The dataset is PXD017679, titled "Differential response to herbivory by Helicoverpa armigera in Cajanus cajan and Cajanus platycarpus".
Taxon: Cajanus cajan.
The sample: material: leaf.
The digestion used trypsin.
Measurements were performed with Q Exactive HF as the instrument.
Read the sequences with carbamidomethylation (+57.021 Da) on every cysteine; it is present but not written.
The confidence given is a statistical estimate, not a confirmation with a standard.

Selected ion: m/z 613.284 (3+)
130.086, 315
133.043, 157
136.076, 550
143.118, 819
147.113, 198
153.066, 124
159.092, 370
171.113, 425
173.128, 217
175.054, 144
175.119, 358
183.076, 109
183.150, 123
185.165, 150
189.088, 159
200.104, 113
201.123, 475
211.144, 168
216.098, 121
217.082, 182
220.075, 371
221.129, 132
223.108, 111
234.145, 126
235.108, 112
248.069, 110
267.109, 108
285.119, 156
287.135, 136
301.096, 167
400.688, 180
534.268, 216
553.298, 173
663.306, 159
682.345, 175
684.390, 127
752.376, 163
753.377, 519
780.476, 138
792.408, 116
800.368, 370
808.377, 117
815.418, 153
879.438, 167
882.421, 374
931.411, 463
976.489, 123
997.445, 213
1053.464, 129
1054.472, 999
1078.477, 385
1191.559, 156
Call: CSAQSLLFMHENWSK (prob. 99%)
Elemental formula: C80H120N22O24S2; Explained intensity: 31%; Observed mass: 1836.830 Da; Residues the ladder does not order: C1-S2, A3-L6, N12-W13
Matched peaks:
y1-NH3	130.086
a1	133.043
y1	147.113
imm W	159.092
a2	220.075
y2	234.145
b2	248.069
internal SAQ	287.135
b3-H2O	301.096
y6²⁺	400.688
y4	534.268
y5	663.306
y6	800.368
y7	931.411
y8	1078.477
y9	1191.559